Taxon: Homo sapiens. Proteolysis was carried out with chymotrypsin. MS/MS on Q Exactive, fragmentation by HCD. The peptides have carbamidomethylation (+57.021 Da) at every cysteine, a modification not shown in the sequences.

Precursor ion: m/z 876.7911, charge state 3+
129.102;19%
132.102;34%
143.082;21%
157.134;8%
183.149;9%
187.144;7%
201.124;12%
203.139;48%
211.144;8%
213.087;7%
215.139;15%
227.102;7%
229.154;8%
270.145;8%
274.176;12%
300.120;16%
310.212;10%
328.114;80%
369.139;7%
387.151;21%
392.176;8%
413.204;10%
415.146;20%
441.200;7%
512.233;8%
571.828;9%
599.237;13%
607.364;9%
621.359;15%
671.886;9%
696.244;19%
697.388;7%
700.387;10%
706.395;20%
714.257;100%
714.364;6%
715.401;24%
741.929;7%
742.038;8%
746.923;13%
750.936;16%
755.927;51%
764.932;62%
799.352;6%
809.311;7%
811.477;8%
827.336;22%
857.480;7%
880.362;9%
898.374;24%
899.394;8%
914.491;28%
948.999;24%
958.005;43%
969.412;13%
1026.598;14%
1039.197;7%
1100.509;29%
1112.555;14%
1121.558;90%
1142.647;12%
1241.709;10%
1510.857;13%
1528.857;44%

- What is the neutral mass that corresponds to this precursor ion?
  By the relation M = (m/z − 1.00728) × 3, M is 2627.351 Da.

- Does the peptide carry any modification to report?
  None.

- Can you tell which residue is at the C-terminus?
  Leucine or isoleucine, L/I.

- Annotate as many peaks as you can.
  132.102 -> y1, 143.082 -> int AA, 187.144 -> a2, 201.124 -> int VT, 203.139 -> y2, 213.087 -> int PD, 215.139 -> b2, 274.176 -> y3, 300.120 -> int PSD, 310.212 -> b3-H2O, 328.114 -> int PDD, 387.151 -> int PSDS, 415.146 -> int DSPD, 441.200 -> int PDDI, 512.233 -> int PDDIA, 571.828 -> b11 2+, 621.359 -> b12 2+, 671.886 -> b13 2+, 700.387 -> b6, 706.395 -> b14-H2O 2+, 714.364 -> y7, 715.401 -> b14 2+, 755.927 -> b15-H2O 2+, 764.932 -> b15 2+, 914.491 -> b18 2+, 948.999 -> b19-H2O 2+, 958.005 -> b19 2+, 1100.509 -> y11, 1112.555 -> b22-H2O 2+, 1121.558 -> b22 2+, 1142.647 -> b11, 1241.709 -> b12, 1510.857 -> b15-H2O, 1528.857 -> b15

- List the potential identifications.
  * LTIKEDKGTGVVTSVPSDSPDDIAAL - very high, 99%

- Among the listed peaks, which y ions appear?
  y1, y2, y3, y7 and y11.

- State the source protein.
  Leucine--tRNA ligase, cytoplasmic (LARS1, Q9P2J5), residues 378 to 403.

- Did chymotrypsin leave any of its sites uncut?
  Cleavage was missed after L1, for a total of 1.